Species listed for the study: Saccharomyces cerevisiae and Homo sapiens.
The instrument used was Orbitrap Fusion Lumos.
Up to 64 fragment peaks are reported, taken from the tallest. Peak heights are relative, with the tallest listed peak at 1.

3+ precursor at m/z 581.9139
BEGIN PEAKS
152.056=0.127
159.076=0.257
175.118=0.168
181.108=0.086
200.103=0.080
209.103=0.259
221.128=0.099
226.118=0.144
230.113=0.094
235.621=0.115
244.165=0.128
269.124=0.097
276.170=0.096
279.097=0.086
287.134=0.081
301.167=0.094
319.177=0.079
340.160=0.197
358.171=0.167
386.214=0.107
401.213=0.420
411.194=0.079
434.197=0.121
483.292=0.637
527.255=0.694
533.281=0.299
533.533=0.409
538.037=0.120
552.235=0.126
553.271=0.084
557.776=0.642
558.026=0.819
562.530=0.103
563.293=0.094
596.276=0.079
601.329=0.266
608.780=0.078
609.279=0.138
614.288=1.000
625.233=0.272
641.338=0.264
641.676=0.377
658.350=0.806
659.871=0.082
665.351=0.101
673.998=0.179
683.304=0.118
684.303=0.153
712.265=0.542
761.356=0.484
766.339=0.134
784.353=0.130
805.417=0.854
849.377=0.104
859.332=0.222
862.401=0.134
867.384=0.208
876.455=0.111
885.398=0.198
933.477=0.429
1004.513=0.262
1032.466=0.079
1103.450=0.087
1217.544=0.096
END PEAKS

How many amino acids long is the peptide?
Peptide length = 14 residues.

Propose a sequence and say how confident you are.
FKYDETTFSGS[Phospho]PER, confident

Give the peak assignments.
175.12 -> y(1), 401.21 -> y(3), 625.23 -> y(5), 712.27 -> y(6), 859.33 -> y(7), 276.17 -> b(2), 683.30 -> b(5), 784.35 -> b(6), 885.40 -> b(7), 1032.47 -> b(8), 287.13 -> y(2)-NH3, 235.62 -> y(4)-H3PO4++, 527.26 -> y(5)-H3PO4, 614.29 -> y(6)-H3PO4, 761.36 -> y(7)-H3PO4, 862.40 -> y(8)-H3PO4, 269.12 -> b(4)-NH3++, 766.34 -> b(6)-H2O, 867.38 -> b(7)-H2O, 434.20 -> b(7)-H2O++

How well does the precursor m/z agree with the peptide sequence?
Using the theoretical m/z of 581.9136, one obtains an error of +0.6 ppm.